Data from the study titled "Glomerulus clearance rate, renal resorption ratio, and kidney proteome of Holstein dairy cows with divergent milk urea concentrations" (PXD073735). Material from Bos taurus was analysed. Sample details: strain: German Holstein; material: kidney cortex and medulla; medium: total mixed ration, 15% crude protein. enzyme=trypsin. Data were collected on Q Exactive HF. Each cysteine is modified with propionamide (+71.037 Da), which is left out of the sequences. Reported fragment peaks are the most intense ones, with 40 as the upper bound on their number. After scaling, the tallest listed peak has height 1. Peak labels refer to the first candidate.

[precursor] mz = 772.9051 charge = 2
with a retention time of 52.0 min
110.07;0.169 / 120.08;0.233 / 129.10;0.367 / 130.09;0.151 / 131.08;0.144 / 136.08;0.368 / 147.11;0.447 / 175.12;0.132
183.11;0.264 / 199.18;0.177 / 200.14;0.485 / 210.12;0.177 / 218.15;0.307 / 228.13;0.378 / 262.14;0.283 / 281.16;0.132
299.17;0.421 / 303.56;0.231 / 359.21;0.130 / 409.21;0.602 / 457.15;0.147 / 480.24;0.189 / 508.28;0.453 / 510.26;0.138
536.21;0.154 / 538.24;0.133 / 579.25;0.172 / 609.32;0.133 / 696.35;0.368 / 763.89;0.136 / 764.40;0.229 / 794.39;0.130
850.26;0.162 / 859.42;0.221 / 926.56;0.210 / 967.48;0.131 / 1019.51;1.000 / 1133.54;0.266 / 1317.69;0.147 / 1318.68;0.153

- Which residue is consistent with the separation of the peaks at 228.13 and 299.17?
  The gap equals 71.04 and corresponds to alanine (A), which has a residue mass of 71.04.

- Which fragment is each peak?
  147.11 [y1], 218.15 [y2], 480.24 [y4], 794.39 [y7], 1019.51 [y9], 510.26 [y9²⁺], 1133.54 [y10], 1317.69 [y12], 228.13 [b2], 299.17 [b3], 129.10 [y1-H2O], 130.09 [y1-NH3], 210.12 [b2-H2O], 281.16 [b3-H2O], 508.28 [b5-H2O], 200.14 [a2], 763.89 [parent-H2O²⁺], 764.40 [parent-NH3²⁺], 120.08 [immonium F]

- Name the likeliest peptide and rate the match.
  QVALNPQNTVFDAK, probability 99%

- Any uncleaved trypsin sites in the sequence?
  No.